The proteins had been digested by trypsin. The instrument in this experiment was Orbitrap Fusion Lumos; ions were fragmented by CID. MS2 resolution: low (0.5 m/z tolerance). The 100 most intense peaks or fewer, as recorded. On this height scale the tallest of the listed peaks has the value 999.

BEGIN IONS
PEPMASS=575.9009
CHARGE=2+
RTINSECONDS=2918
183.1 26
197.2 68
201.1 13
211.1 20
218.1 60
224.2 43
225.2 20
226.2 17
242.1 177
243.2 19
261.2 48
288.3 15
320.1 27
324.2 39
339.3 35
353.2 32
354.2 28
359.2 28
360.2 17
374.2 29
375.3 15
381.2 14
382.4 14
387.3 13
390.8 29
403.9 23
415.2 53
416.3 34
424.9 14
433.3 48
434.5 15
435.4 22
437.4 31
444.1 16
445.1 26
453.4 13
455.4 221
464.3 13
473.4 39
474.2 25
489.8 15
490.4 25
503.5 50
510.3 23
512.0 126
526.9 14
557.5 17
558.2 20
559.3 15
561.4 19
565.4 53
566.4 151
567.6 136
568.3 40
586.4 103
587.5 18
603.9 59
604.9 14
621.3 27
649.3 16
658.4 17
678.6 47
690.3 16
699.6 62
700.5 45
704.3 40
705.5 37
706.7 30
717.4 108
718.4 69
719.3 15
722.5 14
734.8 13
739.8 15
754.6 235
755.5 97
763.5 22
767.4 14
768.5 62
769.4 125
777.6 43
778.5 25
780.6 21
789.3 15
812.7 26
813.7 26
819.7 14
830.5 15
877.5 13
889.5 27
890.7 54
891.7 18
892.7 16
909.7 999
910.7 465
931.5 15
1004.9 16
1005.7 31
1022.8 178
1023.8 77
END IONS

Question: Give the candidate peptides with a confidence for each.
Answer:
#1 KLPLILVINK (prob. 99%)

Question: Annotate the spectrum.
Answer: 261.2 y(2); 374.2 y(3); 473.4 y(4); 586.4 y(5); 699.6 y(6); 812.7 y(7); 909.7 y(8); 1022.8 y(9); 512.0 y(9)(2+); 242.1 b(2); 339.3 b(3); 565.4 b(5); 678.6 b(6); 777.6 b(7); 890.7 b(8); 1005.7 y(9)-NH3; 224.2 b(2)-H2O; 435.4 b(4)-NH3; 455.4 y(4)-H2O or y(8)(2+); 587.5 y(5) isotope; 778.5 b(7) isotope; 891.7 b(8) isotope; 910.7 y(8) isotope; 1023.8 y(9) isotope

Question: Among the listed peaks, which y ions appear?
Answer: y2, y3, y4, y5, y6, y7, y8 and y9.